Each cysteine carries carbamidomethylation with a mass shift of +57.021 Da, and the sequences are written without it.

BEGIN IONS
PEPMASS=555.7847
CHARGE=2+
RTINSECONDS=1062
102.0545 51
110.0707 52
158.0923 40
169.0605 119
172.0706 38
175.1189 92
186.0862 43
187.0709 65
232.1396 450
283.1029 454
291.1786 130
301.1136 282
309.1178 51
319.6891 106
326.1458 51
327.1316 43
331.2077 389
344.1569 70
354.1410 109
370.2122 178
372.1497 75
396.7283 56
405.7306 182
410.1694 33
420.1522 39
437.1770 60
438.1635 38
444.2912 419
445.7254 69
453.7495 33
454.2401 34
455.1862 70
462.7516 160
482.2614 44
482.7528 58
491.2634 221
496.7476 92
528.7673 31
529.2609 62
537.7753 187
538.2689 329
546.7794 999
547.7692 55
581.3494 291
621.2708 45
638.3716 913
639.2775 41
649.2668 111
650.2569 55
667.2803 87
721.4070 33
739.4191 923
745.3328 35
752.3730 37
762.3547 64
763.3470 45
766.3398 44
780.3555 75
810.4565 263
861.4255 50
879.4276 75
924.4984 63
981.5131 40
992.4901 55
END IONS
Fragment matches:
- y1, 175.1189
- y2, 232.1396
- y3, 331.2077
- y4, 444.2912
- y5, 581.3494
- y5(2+), 291.1786
- y6, 638.3716
- y6(2+), 319.6891
- y7, 739.4191
- y7(2+), 370.2122
- y8, 810.4565
- y8(2+), 405.7306
- y9, 924.4984
- y9(2+), 462.7516
- y10, 981.5131
- y10(2+), 491.2634
- b2, 187.0709
- b3, 301.1136
- b4, 372.1497
- b7, 667.2803
- b8, 780.3555
- b9, 879.4276
- y1-NH3, 158.0923
- y7-H2O, 721.4070
- y8-H2O(2+), 396.7283
- y9-H2O(2+), 453.7495
- y9-NH3(2+), 454.2401
- y10-H2O(2+), 482.2614
- y10-NH3(2+), 482.7528
- b2-H2O, 169.0605
- b3-H2O, 283.1029
- b4-H2O, 354.1410
- b5-H2O, 455.1862
- b7-H2O, 649.2668
- b7-NH3, 650.2569
- b8-H2O, 762.3547
- b9-H2O, 861.4255
- a1, 102.0545
- a4, 344.1569
- prec-H2O(2+), 546.7794
- int. GN, 172.0706
- int. NA, 186.0862
- H immonium, 110.0707
Proposed sequence: EGNATGHLVGR
How sure: 99%
Other possibilities: -
Modified residues: none
Calculated mass: 1109.5578 Da
Precursor error: -2.6 ppm
Intensity explained: 85%
Backbone bonds with an ion: 10 of 10
Neutral mass: 1109.555 Da

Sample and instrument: Experimental condition: run type: standard. Fragmentation was done with HCD. Origin: chemical peptide synthesis.